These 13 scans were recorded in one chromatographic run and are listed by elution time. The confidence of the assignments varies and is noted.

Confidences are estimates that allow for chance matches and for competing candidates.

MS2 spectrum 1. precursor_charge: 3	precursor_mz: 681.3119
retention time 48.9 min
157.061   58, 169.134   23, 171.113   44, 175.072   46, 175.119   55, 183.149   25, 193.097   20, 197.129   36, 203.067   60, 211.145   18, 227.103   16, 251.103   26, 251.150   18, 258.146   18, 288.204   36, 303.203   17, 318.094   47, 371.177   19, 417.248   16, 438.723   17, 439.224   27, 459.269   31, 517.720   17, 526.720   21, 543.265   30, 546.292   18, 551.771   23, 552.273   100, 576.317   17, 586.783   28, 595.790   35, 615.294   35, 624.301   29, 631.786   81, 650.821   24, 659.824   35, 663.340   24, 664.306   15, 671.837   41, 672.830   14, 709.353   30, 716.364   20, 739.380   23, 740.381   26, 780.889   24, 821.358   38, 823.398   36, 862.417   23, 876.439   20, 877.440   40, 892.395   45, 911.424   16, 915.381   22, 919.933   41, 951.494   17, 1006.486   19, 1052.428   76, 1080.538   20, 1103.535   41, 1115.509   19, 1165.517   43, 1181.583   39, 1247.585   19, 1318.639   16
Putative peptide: SN[Deamidated]DYELHTEKNYEEIR with an M+1 precursor, good
Modified residues: deamidation on N2 | Elemental formula: C87H129N23O34 | Intensity explained: 31% | Measured neutral mass: 2040.914 Da (M+1 peak)
Matched peaks:
175.072  a2
175.119  y1
203.067  b2
288.204  y2
318.094  b3
417.248  y3
546.292  y4
650.821  y10-H2O++
659.824  y10++
709.353  y5
716.364  y11++
780.889  y12++
823.398  y6
862.417  y13++
911.424  y14-NH3++
919.933  y14++
951.494  y7
1080.538  y8
1181.583  y9
1318.639  y10

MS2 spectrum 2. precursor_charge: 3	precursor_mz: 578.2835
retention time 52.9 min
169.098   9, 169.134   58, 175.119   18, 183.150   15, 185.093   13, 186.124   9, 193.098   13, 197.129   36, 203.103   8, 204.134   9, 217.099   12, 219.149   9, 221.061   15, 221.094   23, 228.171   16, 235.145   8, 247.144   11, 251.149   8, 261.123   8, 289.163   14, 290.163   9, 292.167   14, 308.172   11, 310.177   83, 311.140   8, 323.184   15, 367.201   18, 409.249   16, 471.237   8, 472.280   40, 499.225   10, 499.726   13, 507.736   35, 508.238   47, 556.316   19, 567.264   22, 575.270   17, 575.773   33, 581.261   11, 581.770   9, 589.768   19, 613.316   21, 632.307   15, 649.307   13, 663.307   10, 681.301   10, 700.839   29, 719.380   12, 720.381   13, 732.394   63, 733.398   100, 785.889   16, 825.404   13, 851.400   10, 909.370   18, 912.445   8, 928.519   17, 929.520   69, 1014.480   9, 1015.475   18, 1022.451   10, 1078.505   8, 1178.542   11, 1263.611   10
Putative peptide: YGIHK[Carbamidomethyl]ENDYFVYK, tentative; YGIHKEND[Carbamidomethyl]YFVYK, speculative; YGIHKE[Carbamidomethyl]NDYFVYK, speculative
Localization is not certain.
Measured neutral mass: 1731.829 Da
Matched peaks (best match):
193.098  a2
221.094  b2
292.167  y2-H2O
310.177  y2
409.249  y3
471.237  b4
499.225  b8-NH3++
507.736  b8++
556.316  y4
719.380  y5
1014.480  b8

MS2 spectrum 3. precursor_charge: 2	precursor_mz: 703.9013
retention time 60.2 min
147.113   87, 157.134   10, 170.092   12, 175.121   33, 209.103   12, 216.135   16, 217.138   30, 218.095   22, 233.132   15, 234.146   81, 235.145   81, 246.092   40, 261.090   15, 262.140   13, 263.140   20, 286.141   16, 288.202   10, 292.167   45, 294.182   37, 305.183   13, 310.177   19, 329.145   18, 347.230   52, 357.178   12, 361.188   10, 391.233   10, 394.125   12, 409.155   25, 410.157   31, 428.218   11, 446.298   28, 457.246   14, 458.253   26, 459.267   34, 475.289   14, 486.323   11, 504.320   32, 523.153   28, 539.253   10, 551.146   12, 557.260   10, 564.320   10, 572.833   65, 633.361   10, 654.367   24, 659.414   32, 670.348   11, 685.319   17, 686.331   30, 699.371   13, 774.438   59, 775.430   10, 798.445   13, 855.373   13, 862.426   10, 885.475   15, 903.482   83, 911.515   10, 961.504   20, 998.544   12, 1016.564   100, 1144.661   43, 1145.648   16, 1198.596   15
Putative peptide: VYKLEN[Deamidated]NVVLSK, good; VYKLENN[Deamidated]VVLSK, speculative
Localization is not certain.
Modified residues: deamidation on N6 | Elemental formula: C64H107N15O20 | Precursor mass error: +4.5 ppm | Intensity explained: 57% | Measured neutral mass: 1405.788 Da
Matched peaks (best match):
147.113  y1
216.135  y2-H2O
234.146  y2
235.145  a2
263.140  b2
292.167  internal YK
329.145  internal N[Deamidated]NV
347.230  y3
391.233  b3
428.218  internal N[Deamidated]NVV
446.298  y4
504.320  b4
564.320  y10-NH3++
572.833  y10++
633.361  b5
654.367  y11++
659.414  y6
774.438  y7
862.426  b7
885.475  y8-H2O
903.482  y8
961.504  b8
1016.564  y9
1144.661  y10

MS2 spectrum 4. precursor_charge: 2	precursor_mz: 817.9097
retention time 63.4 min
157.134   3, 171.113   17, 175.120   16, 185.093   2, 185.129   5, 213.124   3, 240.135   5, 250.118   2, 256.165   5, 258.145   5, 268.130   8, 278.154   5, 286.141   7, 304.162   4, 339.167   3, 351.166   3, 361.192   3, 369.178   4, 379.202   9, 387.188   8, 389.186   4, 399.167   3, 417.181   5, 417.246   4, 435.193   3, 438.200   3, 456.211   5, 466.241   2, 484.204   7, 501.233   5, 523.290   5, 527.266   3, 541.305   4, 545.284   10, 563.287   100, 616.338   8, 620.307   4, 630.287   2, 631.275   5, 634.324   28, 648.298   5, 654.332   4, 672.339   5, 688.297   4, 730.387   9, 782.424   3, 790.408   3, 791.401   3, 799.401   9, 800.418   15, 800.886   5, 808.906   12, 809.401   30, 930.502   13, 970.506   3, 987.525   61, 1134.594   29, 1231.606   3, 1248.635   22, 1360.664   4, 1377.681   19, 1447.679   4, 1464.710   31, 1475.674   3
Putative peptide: [Acetyl]-KSENFGLSNAQLER, good
Modified residues: acetylation on the N-terminus | Elemental formula: C69H111N21O25 | Precursor mass error: -0.7 ppm | Intensity explained: 56% | Measured neutral mass: 1633.805 Da
Matched peaks:
171.113  b1
175.120  y1
240.135  b2-H2O
258.145  b2
304.162  y2
369.178  b3-H2O
387.188  b3
417.246  y3
484.204  b4-NH3
501.233  b4
616.338  y5
620.307  a5
630.287  b5-H2O
631.275  b5-NH3
648.298  b5
688.297  b6-NH3
730.387  y6
799.401  y7-H2O
808.906  precursor-H2O++
809.401  precursor-NH3++
930.502  y8
970.506  y9-NH3
987.525  y9
1134.594  y10
1231.606  y11-NH3
1248.635  y11
1360.664  y12-NH3
1377.681  y12
1447.679  y13-NH3
1464.710  y13

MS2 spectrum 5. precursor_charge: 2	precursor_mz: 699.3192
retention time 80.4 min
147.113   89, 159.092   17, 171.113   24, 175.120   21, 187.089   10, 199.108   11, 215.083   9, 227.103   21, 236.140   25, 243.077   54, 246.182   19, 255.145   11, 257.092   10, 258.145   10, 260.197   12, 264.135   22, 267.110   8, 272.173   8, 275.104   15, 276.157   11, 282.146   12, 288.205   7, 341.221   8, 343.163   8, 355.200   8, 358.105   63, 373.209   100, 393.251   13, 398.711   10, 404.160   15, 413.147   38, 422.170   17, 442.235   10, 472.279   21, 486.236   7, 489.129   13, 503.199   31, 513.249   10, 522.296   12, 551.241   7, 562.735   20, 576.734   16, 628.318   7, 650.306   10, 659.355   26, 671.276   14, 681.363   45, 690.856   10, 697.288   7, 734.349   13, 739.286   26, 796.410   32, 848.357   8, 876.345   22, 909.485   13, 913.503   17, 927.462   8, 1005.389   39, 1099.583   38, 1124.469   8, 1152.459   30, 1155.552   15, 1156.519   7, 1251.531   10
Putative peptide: no peptide assigned
Measured neutral mass: 1396.624 Da

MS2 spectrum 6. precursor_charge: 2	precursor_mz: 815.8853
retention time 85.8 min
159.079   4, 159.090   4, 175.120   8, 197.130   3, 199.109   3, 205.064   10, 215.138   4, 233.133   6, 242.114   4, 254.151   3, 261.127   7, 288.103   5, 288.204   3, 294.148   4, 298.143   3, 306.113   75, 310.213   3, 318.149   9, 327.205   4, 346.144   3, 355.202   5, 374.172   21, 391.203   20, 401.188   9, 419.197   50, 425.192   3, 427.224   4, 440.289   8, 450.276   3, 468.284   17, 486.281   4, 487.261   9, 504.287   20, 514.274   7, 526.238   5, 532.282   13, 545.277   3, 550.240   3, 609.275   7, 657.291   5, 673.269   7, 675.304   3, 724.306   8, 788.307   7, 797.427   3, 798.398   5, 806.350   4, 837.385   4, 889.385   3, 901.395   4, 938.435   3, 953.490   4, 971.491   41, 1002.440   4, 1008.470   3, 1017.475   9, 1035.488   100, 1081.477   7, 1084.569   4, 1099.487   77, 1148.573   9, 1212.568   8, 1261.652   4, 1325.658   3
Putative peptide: TGM[Oxidation]LLPTLDMTM[Dioxidation]MK, tentative; TGM[Oxidation]LLPTLDM[Dioxidation]TMMK, speculative; TGM[Oxidation]LLPTLDMTMM[Dioxidation]K, speculative
Localization is not certain.
Measured neutral mass: 1629.756 Da
Matched peaks (best match):
159.079  b2
197.130  internal TL-H2O
199.109  internal PT
205.064  internal GM[Oxidation]
215.138  internal TL
242.114  b3-CH4SO
261.127  y2-NH3
288.103  b3-H2O
306.113  b3
318.149  internal GM[Oxidation]L
355.202  b4-CH4SO
391.203  a4
401.188  b4-H2O
419.197  b4
468.284  b5-CH4SO
504.287  a5
514.274  b5-H2O
532.282  b5
550.240  y9++
673.269  y5
788.307  y6
901.395  y7
1002.440  y8
1081.477  y9-H2O
1099.487  y9
1212.568  y10
1325.658  y11

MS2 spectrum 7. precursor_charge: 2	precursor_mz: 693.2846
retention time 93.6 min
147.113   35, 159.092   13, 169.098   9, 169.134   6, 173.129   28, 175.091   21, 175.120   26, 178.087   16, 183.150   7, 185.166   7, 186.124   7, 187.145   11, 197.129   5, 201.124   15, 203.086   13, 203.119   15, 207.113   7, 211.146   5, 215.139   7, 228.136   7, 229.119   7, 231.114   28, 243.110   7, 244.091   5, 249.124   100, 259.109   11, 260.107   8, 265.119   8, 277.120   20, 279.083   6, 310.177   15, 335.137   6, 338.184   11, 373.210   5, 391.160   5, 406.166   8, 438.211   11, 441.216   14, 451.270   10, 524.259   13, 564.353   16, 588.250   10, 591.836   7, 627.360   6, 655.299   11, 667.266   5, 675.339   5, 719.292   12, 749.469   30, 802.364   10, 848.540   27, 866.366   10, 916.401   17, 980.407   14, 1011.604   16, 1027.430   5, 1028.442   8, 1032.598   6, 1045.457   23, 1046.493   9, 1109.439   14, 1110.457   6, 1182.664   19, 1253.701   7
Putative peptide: [Acetyl]-AYENFMM[Oxidation]MYK, fair
Measured neutral mass: 1384.555 Da
Matched peaks:
147.113  y1
249.124  a2
259.109  b2-H2O
277.120  b2
310.177  y2
391.160  internal ENF
406.166  b3
441.216  y3
588.250  y4
655.299  y5-CH4SO
667.266  b5
719.292  y5
802.364  y6-CH4SO
866.366  y6
916.401  y7-CH4SO
980.407  y7
1045.457  y8-CH4SO
1109.439  y8

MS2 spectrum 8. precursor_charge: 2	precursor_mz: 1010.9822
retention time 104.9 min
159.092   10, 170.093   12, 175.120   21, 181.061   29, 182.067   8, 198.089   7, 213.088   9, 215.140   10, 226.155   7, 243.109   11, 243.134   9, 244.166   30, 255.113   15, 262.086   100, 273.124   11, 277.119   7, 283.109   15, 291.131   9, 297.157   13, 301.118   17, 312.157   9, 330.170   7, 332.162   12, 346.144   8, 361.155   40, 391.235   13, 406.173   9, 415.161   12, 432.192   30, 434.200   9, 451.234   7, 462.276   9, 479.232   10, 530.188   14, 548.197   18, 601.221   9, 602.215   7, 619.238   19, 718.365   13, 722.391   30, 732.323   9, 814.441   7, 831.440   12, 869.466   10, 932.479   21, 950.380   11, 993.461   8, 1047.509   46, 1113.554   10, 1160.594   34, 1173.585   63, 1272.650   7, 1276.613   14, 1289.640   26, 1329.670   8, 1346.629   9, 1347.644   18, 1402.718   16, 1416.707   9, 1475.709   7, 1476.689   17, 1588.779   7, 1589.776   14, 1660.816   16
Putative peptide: NM[Oxidation]VALEAYN[Deamidated]EFPYAFPK, tentative; NM[Oxidation]VALEAYNEFPYAFPK with an M+1 precursor, speculative
The extra dalton could be deamidation or an isotope peak.
Measured neutral mass: 2019.950 Da
Matched peaks (best match):
198.089  b2-CH4SO
226.155  y2-H2O
244.166  y2
262.086  b2
297.157  b3-CH4SO
332.162  internal PYA
361.155  b3
391.235  y3
415.161  b4-NH3
432.192  b4
462.276  y4
479.232  internal FPYA
722.391  y6
869.466  y7
1113.554  y9
1276.613  y10
1347.644  y11
1476.689  y12
1589.776  y13
1660.816  y14

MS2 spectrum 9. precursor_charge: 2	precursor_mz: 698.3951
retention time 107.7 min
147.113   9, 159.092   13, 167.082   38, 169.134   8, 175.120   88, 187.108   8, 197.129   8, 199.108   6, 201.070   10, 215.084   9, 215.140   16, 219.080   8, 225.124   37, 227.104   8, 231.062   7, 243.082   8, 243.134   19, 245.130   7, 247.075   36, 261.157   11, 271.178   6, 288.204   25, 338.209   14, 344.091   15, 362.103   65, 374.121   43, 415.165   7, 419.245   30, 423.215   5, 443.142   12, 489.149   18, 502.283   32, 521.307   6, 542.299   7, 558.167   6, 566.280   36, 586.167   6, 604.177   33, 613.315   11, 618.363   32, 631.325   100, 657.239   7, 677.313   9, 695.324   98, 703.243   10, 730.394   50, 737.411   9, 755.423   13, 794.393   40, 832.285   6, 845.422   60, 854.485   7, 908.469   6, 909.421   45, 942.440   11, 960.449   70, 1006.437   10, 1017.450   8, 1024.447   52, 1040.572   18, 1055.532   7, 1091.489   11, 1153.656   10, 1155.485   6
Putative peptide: [Acetyl]-VTIWVHPFINK, speculative
Measured neutral mass: 1394.776 Da
Matched peaks:
147.113  y1
159.092  imm(W)
215.140  a2
225.124  b2-H2O
243.134  b2
261.157  y2
338.209  b3-H2O
521.307  y4
542.299  b4
618.363  y5
755.423  y6
854.485  y7
1040.572  y8
1153.656  y9

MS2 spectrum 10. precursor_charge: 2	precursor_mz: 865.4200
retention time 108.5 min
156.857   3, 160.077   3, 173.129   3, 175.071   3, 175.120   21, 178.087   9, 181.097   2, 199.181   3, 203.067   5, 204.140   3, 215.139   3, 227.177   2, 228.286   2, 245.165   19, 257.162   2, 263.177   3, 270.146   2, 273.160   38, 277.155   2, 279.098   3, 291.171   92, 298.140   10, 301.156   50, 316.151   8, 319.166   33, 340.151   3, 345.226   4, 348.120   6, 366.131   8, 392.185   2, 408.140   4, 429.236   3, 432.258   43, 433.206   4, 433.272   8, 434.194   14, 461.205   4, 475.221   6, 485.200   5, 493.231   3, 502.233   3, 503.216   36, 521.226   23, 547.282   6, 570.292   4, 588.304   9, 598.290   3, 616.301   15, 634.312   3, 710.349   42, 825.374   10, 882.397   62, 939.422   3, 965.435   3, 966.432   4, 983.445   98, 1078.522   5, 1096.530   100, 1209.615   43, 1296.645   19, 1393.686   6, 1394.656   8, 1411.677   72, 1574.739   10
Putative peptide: [Carbamyl]-LYNSILTGDYDSAVR, fair
Measured neutral mass: 1728.825 Da
Matched peaks:
175.071  internal DS-CO
175.120  y1
199.181  internal IL-CO
203.067  internal DS
215.139  internal LT
227.177  internal IL
257.162  y2-NH3
279.098  internal DY
345.226  y3
348.120  internal YDS-H2O
366.131  internal YDS
432.258  y4
547.282  y5
710.349  y6
825.374  y7
882.397  y8
965.435  y9-H2O
966.432  y9-H2O iso1
983.445  y9
1078.522  y10-H2O
1096.530  y10
1209.615  y11
1296.645  y12

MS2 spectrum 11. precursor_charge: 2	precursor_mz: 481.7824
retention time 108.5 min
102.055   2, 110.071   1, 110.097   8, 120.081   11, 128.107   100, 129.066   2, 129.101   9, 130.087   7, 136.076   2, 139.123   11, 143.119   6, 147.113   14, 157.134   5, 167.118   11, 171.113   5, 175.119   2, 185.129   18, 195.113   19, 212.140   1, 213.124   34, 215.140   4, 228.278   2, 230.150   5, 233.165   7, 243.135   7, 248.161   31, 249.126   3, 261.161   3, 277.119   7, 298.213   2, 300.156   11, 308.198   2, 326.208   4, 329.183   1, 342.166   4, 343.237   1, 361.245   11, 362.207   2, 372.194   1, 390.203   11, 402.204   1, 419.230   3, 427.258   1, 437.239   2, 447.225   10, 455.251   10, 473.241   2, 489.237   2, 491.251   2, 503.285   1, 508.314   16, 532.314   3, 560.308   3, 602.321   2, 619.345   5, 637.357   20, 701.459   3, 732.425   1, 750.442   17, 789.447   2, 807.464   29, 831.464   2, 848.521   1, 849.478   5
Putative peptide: [Acetyl]-LGLEFITK, fair
Measured neutral mass: 961.550 Da
Matched peaks:
102.055  imm(E)
120.081  imm(F)
128.107  a1
129.101  y1-H2O
130.087  y1-NH3
143.119  internal GL-CO
147.113  y1
171.113  internal GL
185.129  a2
195.113  b2-H2O
213.124  b2
215.140  internal IT
230.150  y2-H2O
233.165  internal FI-CO
243.135  internal LE
248.161  y2
249.126  internal EF-CO
261.161  internal FI
277.119  internal EF
298.213  a3
300.156  internal GLE
308.198  b3-H2O
326.208  b3
343.237  y3-H2O
361.245  y3
362.207  internal FIT
372.194  internal LEF-H2O
390.203  internal LEF
427.258  a4
437.239  b4-H2O
447.225  internal GLEF
455.251  b4
491.251  internal EFIT
503.285  internal LEFI
508.314  y4
602.321  b5
619.345  y5-H2O
637.357  y5
732.425  y6-H2O
750.442  y6
789.447  y7-H2O
807.464  y7

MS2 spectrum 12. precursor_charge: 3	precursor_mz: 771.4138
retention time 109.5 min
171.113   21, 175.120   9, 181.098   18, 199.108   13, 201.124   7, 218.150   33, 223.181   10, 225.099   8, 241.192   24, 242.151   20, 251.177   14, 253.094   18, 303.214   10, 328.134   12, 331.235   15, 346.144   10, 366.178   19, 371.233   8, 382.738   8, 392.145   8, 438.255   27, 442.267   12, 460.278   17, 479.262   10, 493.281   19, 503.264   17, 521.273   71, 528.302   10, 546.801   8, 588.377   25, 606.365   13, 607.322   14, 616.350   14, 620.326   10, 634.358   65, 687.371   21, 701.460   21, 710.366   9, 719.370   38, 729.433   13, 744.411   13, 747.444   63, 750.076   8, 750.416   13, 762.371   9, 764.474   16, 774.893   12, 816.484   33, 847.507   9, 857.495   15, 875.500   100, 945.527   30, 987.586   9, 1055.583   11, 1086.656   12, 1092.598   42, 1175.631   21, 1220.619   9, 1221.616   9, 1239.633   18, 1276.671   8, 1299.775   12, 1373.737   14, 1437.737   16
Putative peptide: [Acetyl]-LLDHILQPTM[Oxidation]FEDIKEIAK, good
Modified residues: acetylation on the N-terminus and oxidation on M10 | Elemental formula: C105H170N24O32S | Precursor mass error: +2.7 ppm | Intensity explained: 89% | Measured neutral mass: 2311.220 Da
Matched peaks:
171.113  internal PT-CO
181.098  internal PT-H2O
199.108  internal PT
201.124  y2-NH3
218.150  y2
225.099  internal DH-CO
241.192  a2
242.151  internal LQ
251.177  b2-H2O
253.094  internal DH
328.134  internal PTM[Oxidation]-H2O
331.235  y3
346.144  internal PTM[Oxidation]
366.178  internal LDH
371.233  internal IKE
392.145  internal FED
438.255  b7++
442.267  y4-H2O
460.278  y4
479.262  internal LDHI
493.281  a4
503.264  b4-H2O
521.273  b4
528.302  b9-H2O++
546.801  y9++
588.377  y5
606.365  a5
616.350  b5-H2O
620.326  y10++
634.358  b5
687.371  y12-CH4SO++
701.460  y6
710.366  y12-H2O++
719.370  y12++
729.433  b6-H2O
747.444  b6
750.076  precursor-CH4SO+++
750.416  precursor-CH4SO+++ iso1
774.893  y13-NH3++
816.484  y7
847.507  a7
857.495  b7-H2O
875.500  b7
945.527  y8
1055.583  b9-H2O
1092.598  y9
1175.631  y10-CH4SO
1221.616  y10-H2O
1239.633  y10
1373.737  y12-CH4SO
1437.737  y12

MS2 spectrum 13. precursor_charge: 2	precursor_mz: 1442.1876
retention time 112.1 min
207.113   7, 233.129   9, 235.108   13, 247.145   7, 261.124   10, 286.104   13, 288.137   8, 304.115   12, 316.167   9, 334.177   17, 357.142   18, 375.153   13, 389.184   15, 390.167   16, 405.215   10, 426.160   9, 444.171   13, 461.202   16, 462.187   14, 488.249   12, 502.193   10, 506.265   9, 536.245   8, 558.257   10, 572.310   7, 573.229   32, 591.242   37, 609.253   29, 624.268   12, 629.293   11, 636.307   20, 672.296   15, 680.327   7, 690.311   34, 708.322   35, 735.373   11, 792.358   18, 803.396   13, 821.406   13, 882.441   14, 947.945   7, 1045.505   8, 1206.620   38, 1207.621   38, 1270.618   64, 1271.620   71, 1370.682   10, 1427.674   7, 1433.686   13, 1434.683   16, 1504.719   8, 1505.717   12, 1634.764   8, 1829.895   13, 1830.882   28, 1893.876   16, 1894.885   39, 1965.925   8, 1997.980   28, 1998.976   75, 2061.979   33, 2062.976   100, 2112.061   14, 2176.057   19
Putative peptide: SDTASFVLPAPYEAYPQYFVNM[Oxidation]EVK with an M+1 precursor, good; SDTASFVLPAPYEAYPQ[Deamidated]YFVNM[Oxidation]EVK, speculative
The extra dalton could be deamidation or an isotope peak.
Modified residues: oxidation on M22 | Elemental formula: C134H192N28O41S | Intensity explained: 78% | Measured neutral mass: 2882.361 Da (M+1 peak)
Matched peaks (best match):
286.104  b3-H2O
304.115  b3
316.167  internal SFV-H2O
334.177  internal SFV
357.142  b4-H2O
375.153  b4
389.184  internal YPQ
390.167  internal PYE
405.215  internal ASFV
444.171  b5-H2O
461.202  internal APYE
462.187  b5
558.257  internal PAPYE
572.310  y5-CH4SO
591.242  b6-H2O
609.253  b6
624.268  internal PYEAY
629.293  internal PAPYEA
636.307  y5
680.327  a7
690.311  b7-H2O
708.322  b7
735.373  y6
803.396  b8-H2O
821.406  b8
882.441  y7
1045.505  y8
1206.620  y10-CH4SO
1207.621  y10-CH4SO iso1
1270.618  y10
1271.620  y10 iso1
1433.686  y11
1434.683  y11 iso1
1504.719  y12
1505.717  y12 iso1
1893.876  y15
1894.885  y15 iso1
1997.980  y17-CH4SO
1998.976  y17-CH4SO iso1
2061.979  y17
2062.976  y17 iso1

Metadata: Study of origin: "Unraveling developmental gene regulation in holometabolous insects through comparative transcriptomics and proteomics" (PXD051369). Sampled organism(s): Bombyx mori. Recorded for this sample: material: whole animal; time: pupa, day 3 post-pupation; stage: pupa. The protease used was trypsin. Data were collected with HCD fragmentation on Orbitrap Exploris 480.